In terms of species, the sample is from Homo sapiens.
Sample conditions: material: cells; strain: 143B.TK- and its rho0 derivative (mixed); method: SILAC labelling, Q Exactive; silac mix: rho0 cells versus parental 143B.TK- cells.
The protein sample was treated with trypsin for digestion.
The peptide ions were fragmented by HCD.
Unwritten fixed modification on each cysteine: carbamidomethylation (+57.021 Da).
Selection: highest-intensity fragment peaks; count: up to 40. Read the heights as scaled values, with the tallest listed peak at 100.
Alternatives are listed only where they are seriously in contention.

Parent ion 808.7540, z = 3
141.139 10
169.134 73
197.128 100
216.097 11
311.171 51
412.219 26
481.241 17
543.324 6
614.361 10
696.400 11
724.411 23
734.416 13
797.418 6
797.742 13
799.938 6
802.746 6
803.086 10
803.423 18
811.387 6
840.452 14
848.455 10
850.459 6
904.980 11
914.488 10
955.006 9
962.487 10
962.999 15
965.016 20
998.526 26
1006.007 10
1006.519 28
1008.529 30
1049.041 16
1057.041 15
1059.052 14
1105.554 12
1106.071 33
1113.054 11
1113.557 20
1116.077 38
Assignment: [Carbamyl]-VANTSTQTMGPRPAAAAAAATPAVR
Conf.: probable
Modified residues: carbamylation on the N-terminus
Molecular formula: C100H170N34O34S
Theoretical neutral mass: 2423.2339 Da
Precursor error: +2.6 ppm
From protein: Polyadenylate-binding protein 1 (PABPC1, P11940)
Species: Homo sapiens
Neutral mass: 2423.240 Da
Residues the ladder does not order: V1-A2, T6-Q7, T8-M9, G10-A19, T21-R25
What each peak is: y5 543.324 | y6 614.361 | y16++ 724.411 | y18++ 840.452 | y20++ 955.006 | y21++ 998.526 | y22++ 1049.041 | y23++ 1106.071 | p-H2O+++ 802.746 | p-NH3+++ 803.086 | p-NH3+++ iso1 803.423